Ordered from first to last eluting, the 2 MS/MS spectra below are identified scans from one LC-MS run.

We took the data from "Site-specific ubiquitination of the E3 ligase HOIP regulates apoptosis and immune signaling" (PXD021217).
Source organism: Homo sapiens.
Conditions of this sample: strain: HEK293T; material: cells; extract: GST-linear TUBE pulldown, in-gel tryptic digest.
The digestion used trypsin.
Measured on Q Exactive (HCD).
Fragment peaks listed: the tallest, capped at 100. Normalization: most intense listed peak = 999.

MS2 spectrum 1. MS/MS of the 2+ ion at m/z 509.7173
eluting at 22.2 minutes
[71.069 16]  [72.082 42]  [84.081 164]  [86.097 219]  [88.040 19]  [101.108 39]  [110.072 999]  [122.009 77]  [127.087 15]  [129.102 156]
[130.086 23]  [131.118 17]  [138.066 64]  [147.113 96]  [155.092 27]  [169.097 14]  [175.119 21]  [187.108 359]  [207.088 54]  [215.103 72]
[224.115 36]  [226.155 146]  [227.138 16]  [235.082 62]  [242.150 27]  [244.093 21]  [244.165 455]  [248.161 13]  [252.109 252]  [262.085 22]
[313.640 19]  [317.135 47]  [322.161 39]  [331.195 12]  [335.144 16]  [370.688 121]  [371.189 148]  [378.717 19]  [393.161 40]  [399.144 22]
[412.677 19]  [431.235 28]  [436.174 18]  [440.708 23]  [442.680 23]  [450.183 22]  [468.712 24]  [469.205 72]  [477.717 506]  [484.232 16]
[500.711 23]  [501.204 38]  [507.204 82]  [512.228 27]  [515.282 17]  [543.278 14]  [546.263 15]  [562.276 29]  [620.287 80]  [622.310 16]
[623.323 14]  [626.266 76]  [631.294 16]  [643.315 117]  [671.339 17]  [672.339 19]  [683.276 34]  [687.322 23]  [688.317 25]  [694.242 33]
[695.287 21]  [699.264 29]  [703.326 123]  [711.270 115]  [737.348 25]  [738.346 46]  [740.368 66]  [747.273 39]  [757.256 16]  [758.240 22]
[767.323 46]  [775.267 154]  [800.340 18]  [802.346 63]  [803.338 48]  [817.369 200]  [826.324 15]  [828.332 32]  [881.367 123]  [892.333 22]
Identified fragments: 147.113 (y1 +K); 244.165 (y2 +P); 393.161 (y3 +C[+45.9877]); 450.183 (y4 +G); 507.204 (y5 +G); 620.287 (y6 +L); 767.323 (y7 +M[+15.9949]); 881.367 (y8 +N); 252.109 (b2 +HN); 399.144 (b3 +M[+15.9949]); 512.228 (b4 +L); 626.266 (b6 +GG); 313.640 (b6^2); 775.267 (b7 +C[+45.9877]); 129.102 (y1-H2O); 130.086 (y1-NH3); 226.155 (y2-H2O); 227.138 (y2-NH3); 703.326 (y7-CH4SO); 817.369 (y8-CH4SO); 235.082 (b2-NH3); 335.144 (b3-CH4SO); 562.276 (b6-CH4SO); 711.270 (b7-CH4SO); 757.256 (b7-H2O); 758.240 (b7-NH3); 224.115 (a2); 484.232 (a4); 747.273 (a7); 477.717 (p-CH4SO^2); 500.711 (p-H2O^2); 501.204 (p-NH3^2); 262.085 (int(NM[+15.9949])); 84.081 (immonium K-NH3); 86.097 (immonium L/I); 101.108 (immonium K); 110.072 (immonium H)
Best candidate: HNM[+15.9949]LGGC[+45.9877]PK
Chance of being right: 90%

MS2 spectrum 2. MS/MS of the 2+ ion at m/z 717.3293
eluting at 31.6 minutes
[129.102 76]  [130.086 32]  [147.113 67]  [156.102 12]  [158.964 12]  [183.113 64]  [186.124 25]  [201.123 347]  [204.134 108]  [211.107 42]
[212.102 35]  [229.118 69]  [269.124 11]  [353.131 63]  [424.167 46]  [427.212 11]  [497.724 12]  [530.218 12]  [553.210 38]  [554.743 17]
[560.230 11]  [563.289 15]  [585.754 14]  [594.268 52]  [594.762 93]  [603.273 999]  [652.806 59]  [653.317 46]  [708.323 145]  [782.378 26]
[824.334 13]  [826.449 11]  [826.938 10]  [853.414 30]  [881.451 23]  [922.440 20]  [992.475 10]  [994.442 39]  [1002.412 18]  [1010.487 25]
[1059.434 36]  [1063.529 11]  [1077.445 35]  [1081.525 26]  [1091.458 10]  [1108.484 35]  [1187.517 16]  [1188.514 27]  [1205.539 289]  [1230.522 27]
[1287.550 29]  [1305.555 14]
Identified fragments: 147.113 (y1 +K); 204.134 (y2 +G); 353.131 (y3 +C[+45.9877]); 424.167 (y4 +A); 553.210 (y5 +E); 824.334 (y7 +RD); 994.442 (y9 +GL); 497.724 (y9^2); 1108.484 (y10 +N); 554.743 (y10^2); 1205.539 (y11 +P); 603.273 (y11^2); 652.806 (y12^2 +V); 229.118 (b2 +EV); 881.451 (b8); 1010.487 (b9 +E); 1081.525 (b10 +A); 1230.522 (b11 +C[+45.9877]); 1287.550 (b12 +G); 129.102 (y1-H2O); 130.086 (y1-NH3); 186.124 (y2-H2O); 1091.458 (y10-NH3); 1187.517 (y11-H2O); 1188.514 (y11-NH3); 594.268 (y11-H2O^2); 594.762 (y11-NH3^2); 211.107 (b2-H2O); 992.475 (b9-H2O); 201.123 (a2); 708.323 (p-H2O^2); 212.102 (int(PN)); 269.124 (int(PNG))
Best candidate: EVPNGLRDEAC[+45.9877]GK
Chance of being right: 90%